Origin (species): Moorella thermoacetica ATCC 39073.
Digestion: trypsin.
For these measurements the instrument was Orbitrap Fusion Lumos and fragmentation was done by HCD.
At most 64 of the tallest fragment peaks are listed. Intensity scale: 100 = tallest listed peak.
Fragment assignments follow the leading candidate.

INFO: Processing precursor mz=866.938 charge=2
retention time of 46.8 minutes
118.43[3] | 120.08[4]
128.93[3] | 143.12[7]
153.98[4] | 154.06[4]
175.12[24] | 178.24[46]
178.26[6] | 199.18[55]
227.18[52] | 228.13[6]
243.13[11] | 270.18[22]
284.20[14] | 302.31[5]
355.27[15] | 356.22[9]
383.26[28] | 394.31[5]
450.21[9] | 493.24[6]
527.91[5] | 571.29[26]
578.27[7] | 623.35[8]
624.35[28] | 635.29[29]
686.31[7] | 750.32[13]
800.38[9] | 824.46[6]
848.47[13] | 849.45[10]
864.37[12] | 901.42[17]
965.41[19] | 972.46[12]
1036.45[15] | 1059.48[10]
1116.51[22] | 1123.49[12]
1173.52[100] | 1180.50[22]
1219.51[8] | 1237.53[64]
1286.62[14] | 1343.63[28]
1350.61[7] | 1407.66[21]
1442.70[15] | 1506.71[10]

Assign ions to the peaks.
175.12 [y1+], 199.18 [a2+], 227.18 [b2+], 228.13 [internal GIG], 270.18 [internal IVG], 355.27 [a4+], 383.26 [b4+], 450.21 [y4+], 571.29 [y7-CH4SO+], 578.27 [y6+], 635.29 [y7+], 750.32 [y8+], 864.37 [y9+], 901.42 [y10-CH4SO+], 965.41 [y10+], 972.46 [y11-CH4SO+], 1036.45 [y11+], 1059.48 [y12-CH4SO+], 1116.51 [y13-CH4SO+], 1123.49 [y12+], 1173.52 [y14-CH4SO+], 1180.50 [y13+], 1219.51 [y14-H2O+], 1237.53 [y14+], 1286.62 [y15-CH4SO+], 1343.63 [y16-CH4SO+], 1350.61 [y15+], 1442.70 [y17-CH4SO+], 1506.71 [y17+]

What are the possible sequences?
LIVGIGGSATNDGGAGM[Oxidation]AR (almost certain)

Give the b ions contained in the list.
b2 and b4.

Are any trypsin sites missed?
No site was missed.

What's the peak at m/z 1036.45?
m/z: 1036.45 | Ion: y11+ | Description: the last 11 residues (ATNDGGAGMAR), charge 1+